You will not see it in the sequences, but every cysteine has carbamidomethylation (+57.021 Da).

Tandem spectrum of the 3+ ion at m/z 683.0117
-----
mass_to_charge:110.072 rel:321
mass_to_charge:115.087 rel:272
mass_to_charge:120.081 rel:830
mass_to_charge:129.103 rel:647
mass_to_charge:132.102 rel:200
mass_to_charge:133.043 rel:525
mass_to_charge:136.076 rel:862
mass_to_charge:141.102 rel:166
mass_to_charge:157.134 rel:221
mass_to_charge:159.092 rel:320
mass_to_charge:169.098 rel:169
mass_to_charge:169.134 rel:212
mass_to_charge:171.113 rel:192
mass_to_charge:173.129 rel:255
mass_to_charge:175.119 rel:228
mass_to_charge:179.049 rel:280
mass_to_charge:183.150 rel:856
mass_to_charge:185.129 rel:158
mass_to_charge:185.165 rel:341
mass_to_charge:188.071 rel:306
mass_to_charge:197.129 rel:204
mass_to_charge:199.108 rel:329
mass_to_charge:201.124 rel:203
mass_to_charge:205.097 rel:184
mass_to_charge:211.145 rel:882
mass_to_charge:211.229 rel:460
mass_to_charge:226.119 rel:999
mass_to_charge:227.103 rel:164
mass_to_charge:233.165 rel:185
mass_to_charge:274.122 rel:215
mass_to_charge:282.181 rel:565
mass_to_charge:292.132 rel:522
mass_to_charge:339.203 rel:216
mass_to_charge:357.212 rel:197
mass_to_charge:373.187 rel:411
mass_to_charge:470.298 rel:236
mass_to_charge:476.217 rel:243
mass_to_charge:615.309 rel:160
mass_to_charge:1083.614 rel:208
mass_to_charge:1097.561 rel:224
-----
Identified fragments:
132.102 y1
292.132 y2
476.217 y4
201.124 b2
615.309 b5
1097.561 b10
274.122 y2-H2O
173.129 a2
133.043 imm(C(cam))
136.076 imm(Y)
Peptide call: SIREEPLSANPLYTPSCL (confidence 90%)
Chemical formula: C89H143N23O30S
Theoretical neutral mass: 2046.0092 Da
Error: +2.0 ppm
Bonds covered: 6 of 17
Precursor neutral mass: 2046.013 Da
Specificity: one end was not made by the enzyme

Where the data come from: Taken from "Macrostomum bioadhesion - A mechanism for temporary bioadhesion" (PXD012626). The sample is from Macrostomum lignano. Sample details: strain: DV1. The protease here was trypsin. The spectra come from Q Exactive, and fragmentation was by HCD.